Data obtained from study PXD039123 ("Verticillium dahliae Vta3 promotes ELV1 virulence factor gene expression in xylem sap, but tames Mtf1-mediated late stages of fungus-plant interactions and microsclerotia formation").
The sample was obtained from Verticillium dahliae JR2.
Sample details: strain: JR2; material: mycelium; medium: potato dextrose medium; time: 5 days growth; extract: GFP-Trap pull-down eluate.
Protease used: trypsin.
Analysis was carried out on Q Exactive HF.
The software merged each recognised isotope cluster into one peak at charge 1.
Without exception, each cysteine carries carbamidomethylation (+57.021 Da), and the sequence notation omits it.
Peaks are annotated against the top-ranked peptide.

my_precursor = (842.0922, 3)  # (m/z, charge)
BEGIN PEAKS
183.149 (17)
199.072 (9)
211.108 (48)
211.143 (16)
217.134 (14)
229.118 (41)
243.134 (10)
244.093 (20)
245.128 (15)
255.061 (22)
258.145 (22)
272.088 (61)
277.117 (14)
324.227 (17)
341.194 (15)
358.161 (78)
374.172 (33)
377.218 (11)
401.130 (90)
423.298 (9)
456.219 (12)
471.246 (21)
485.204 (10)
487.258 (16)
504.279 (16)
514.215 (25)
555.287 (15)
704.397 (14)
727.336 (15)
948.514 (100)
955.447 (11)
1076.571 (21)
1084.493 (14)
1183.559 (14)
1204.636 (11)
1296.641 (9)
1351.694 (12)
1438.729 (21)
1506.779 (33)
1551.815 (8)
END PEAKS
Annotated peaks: {"y_4": 504.279, "y_6": 704.397, "y_8": 948.514, "y_9": 1076.571, "y_10": 1204.636, "y_11": 1351.694, "y_12": 1438.729, "y_13": 1551.815, "b_2": 229.118, "b_3": 358.161, "b_4": 471.246, "b_2-H2O": 211.108, "b_8-H2O": 955.447, "int. PF-CO": 217.134, "int. EI": 243.134, "int. PF": 245.128, "int. FE": 277.117, "int. EPF": 374.172, "int. IEPF": 487.258}
Best hit: [Acetyl]-SVEIEPFELSFQQPFTVEISR
Posterior probability: 0.99
Could also be: nothing close
Modifications: acetylation on the N-terminus; Monoisotopic mass: 2523.2533 Da; Share of listed intensity explained: 53%; Bond coverage: 11 of 20; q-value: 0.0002; Observed mass: 2523.255 Da